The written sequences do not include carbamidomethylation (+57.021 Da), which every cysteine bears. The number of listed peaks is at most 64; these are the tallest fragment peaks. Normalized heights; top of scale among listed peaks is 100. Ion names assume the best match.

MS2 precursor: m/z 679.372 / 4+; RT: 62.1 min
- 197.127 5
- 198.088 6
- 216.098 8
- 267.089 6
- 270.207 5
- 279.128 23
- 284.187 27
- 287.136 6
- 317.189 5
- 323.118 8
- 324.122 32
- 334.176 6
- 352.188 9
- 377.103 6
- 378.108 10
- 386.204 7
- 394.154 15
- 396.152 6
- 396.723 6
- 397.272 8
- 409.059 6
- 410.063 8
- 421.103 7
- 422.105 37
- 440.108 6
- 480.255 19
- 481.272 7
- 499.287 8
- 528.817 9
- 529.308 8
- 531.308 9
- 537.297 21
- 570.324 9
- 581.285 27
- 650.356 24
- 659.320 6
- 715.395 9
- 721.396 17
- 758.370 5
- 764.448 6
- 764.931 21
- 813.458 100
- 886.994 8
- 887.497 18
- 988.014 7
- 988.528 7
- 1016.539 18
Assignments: 317.189 y3, 480.255 y4, 650.356 y6, 721.396 y7, 715.395 y13(2+), 764.931 y14(2+), 813.458 y15(2+), 886.994 y16(2+), 988.014 y18(2+), 1016.539 y19(2+), 216.098 b3, 287.136 b4, 386.204 b5, 499.287 b6, 570.324 b7, 198.088 b3-18, 481.272 b6-18, 988.528 b20-18(2+), 197.127 int PV, 334.176 int GLY
Likeliest peptide: ASGAVLALGSDFPVERPNVLAGLYAAR, probability 0.99
Formula: C122H196N34O36 | Monoisotopic mass: 2713.4551 Da | Explained intensity: 47% | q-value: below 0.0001 | Residues whose order the peaks leave open: A1-G3, S10-D11, E15-L20, G22-L23, A25-R27

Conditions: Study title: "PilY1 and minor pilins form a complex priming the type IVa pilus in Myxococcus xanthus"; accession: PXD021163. Sampled organism(s): Myxococcus xanthus DK 1622. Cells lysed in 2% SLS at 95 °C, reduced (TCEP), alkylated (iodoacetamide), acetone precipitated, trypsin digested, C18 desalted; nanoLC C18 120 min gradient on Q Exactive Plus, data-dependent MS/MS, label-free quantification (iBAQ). Sample details: strain: DK1622 derivative. Proteins were subjected to digestion with trypsin.